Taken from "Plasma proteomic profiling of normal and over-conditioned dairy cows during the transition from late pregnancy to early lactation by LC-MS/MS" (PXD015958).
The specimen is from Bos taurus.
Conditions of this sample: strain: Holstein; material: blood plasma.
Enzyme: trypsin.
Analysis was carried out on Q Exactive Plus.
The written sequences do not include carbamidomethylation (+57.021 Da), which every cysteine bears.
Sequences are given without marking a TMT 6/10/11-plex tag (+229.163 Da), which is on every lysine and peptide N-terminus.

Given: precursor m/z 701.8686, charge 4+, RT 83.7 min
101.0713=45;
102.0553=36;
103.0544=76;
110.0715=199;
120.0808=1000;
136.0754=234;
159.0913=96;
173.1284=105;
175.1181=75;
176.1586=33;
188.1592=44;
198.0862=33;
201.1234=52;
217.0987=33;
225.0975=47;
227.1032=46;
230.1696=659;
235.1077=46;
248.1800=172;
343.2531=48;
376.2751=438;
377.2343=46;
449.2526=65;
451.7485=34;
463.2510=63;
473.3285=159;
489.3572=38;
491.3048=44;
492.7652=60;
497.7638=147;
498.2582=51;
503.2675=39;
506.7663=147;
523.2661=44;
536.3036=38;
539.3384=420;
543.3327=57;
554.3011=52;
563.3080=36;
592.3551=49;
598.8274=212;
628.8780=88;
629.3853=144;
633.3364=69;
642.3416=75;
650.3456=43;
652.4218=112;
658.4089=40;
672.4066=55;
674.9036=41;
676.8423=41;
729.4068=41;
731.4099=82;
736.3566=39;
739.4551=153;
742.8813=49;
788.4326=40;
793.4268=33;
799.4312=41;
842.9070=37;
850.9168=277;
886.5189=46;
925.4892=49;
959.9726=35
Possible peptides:
- VTSVDGHSLASSNTDFAFSLYK | 99%
Mods: only the fixed ones
Formula: C120[13C]8H196N28[15N]2O40
Theoretical neutral mass: 2803.4434 Da
Error: +0.7 ppm
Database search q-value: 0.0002
Species: Bos taurus
Precursor neutral mass: 2803.445 Da
Peak labels:
- y_1, 376.2751
- y_2, 539.3384
- y_3, 652.4218
- y_4, 739.4551
- y_5, 886.5189
- b_5, 731.4099
- b_6, 788.4326
- b_7, 925.4892
- b_7++, 463.2510
- b_8++, 506.7663
- b_9++, 563.3080
- b_10++, 598.8274
- b_11++, 642.3416
- b_13++, 742.8813
- b_15++, 850.9168
- b_17++, 959.9726
- b_8-H2O++, 497.7638
- b_9-H2O++, 554.3011
- b_11-H2O++, 633.3364
- internal-SL-CO, 173.1284
- internal-SL, 201.1234
- internal-FS-H2O, 217.0987
- internal-HS, 225.0975
- internal-FS, 235.1077
- Imm-H, 110.0715
- Imm-F, 120.0808
- Imm-Y, 136.0754
- cleaved tag, 230.1696